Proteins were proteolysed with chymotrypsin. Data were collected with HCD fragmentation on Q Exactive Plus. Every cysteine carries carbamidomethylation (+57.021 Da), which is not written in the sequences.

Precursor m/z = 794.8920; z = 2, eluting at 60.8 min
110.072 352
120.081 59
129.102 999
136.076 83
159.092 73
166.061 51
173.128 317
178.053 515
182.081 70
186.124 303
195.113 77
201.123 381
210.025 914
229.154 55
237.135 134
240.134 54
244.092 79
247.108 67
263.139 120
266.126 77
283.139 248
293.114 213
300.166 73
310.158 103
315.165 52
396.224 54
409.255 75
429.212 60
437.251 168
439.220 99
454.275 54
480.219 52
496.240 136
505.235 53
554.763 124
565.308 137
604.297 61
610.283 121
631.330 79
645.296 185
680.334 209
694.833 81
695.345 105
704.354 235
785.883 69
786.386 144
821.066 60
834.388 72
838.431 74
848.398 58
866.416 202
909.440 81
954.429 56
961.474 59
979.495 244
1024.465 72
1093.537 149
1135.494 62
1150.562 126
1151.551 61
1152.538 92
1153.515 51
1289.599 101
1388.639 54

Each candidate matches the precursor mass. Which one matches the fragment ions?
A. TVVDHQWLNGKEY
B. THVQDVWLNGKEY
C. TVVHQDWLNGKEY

It's C: TVVHQDWLNGKEY. The b and y ions that match come to 16 for A, 11 for B and 19 for C.

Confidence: confident
Peak labels: imm(H) (110.072) | imm(Y) (136.076) | imm(W) (159.092) | a2 (173.128) | y1 (182.081) | internal GK (186.124) | b2 (201.123) | internal VH (237.135) | internal QD (244.092) | internal HQ (266.126) | y2-H2O (293.114) | internal NGK (300.166) | internal GKE (315.165) | a4 (409.255) | internal NGKE (429.212) | b4 (437.251) | y3 (439.220) | internal VHQD (480.219) | y4 (496.240) | b5 (565.308) | y5 (610.283) | y10++ (645.296) | b6 (680.334) | y11++ (694.833) | b12-H2O++ (695.345) | b12++ (704.354) | parent-H2O++ (785.883) | parent-NH3++ (786.386) | b7-H2O (848.398) | b7 (866.416) | y7 (909.440) | b8 (979.495) | y8 (1024.465) | b9 (1093.537) | y9-NH3 (1135.494) | b10 (1150.562) | y9 (1152.538) | y10 (1289.599)